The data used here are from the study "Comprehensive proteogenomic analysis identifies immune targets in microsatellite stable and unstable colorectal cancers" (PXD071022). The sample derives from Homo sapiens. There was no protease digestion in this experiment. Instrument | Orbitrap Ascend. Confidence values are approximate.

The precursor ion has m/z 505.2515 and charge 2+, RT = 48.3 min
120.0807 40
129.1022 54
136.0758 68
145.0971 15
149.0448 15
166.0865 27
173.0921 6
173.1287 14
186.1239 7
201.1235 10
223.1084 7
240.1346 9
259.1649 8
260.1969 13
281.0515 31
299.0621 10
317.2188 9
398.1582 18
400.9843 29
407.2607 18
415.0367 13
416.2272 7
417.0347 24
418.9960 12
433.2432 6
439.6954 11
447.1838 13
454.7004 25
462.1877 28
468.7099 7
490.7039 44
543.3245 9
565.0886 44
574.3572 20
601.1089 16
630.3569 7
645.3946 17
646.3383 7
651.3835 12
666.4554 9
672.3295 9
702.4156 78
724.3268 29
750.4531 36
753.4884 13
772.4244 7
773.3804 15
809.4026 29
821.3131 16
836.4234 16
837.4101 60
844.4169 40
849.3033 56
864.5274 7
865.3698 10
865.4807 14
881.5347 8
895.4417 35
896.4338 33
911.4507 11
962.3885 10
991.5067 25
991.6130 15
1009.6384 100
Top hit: ATIDRDTAF (99%)
Mods: none
Formula: C43H68N12O16
Intensity explained: 17%
Bonds covered: 5 of 8
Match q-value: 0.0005
Source protein: HEAT repeat-containing protein 1 (HEATR1, Q9H583)
Protein's organism: Homo sapiens
Residues whose order the peaks leave open: A1-T2, D4-D6
Ions assigned: 166.0865: y1, 724.3268: y6, 837.4101: y7, 173.0921: b2, 672.3295: b6, 773.3804: b7, 844.4169: b8, 145.0971: a2, 120.0807: Imm-F